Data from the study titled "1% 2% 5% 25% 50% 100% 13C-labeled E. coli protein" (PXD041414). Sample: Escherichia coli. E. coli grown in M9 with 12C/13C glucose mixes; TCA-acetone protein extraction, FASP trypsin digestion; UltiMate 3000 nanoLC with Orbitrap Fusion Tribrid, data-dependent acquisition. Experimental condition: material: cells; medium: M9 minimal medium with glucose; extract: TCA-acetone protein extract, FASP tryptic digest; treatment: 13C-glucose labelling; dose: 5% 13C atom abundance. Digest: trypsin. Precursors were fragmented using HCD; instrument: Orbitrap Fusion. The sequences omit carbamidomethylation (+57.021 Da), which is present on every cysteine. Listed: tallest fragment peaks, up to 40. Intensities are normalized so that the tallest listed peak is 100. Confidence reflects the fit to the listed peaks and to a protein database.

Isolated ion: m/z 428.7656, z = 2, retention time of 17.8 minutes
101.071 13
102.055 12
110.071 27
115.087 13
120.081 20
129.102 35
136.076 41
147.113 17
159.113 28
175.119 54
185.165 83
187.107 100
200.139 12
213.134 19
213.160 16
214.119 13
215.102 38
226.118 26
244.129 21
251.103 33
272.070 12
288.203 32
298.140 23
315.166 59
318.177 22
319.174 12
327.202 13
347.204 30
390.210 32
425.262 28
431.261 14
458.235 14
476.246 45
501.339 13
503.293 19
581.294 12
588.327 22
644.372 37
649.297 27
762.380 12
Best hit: VINVINGK
Estimated probability: 0.99
PTMs: none | Elemental formula: C38H69N11O11 | Calculated monoisotopic mass: 855.5178 Da | Matched intensity: 31% | Protein: Outer membrane protein Slp (slp, P37194) | Position in protein: 59-66 | Neutral mass: 855.517 Da | Order not shown by the fragments: V1-I2, N6-G7
What each peak is: 129.102 -> y1-H2O, 147.113 -> y1, 185.165 -> a2, 187.107 -> y2-NH3, 213.160 -> b2, 318.177 -> y3, 327.202 -> b3, 431.261 -> y4, 644.372 -> y6